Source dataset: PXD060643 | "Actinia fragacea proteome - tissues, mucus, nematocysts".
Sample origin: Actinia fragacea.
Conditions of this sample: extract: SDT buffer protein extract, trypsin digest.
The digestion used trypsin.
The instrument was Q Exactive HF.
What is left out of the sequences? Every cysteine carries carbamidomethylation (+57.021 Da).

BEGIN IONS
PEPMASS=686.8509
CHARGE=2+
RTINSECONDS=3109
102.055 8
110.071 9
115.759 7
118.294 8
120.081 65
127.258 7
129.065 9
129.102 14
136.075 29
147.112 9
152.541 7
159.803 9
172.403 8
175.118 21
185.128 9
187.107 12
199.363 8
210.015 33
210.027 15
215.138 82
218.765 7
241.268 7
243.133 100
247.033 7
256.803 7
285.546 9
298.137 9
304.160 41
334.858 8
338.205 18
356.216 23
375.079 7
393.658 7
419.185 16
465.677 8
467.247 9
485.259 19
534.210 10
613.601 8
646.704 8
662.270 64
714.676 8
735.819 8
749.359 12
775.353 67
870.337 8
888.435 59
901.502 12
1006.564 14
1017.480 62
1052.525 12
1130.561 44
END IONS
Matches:
#1 EIIELIQDDER - 99%
Modifications: none
Theoretical neutral mass: 1371.6882 Da
Precursor mass error: -0.7 ppm
Matched intensity: 60%
Source protein: Clathrin interactor 1-like isoform X1 (LOC116292210, A0A6P8HFZ9)
Neutral mass: 1371.687 Da
Residues the ladder does not order: E1-I2
Ion assignments:
* 102.055 = a1
* 175.118 = y1
* 215.138 = a2
* 243.133 = b2
* 304.160 = y2
* 338.205 = b3-18
* 356.216 = b3
* 419.185 = y3
* 467.247 = b4-18
* 485.259 = b4
* 534.210 = y4
* 662.270 = y5
* 775.353 = y6
* 888.435 = y7
* 1017.480 = y8
* 1130.561 = y9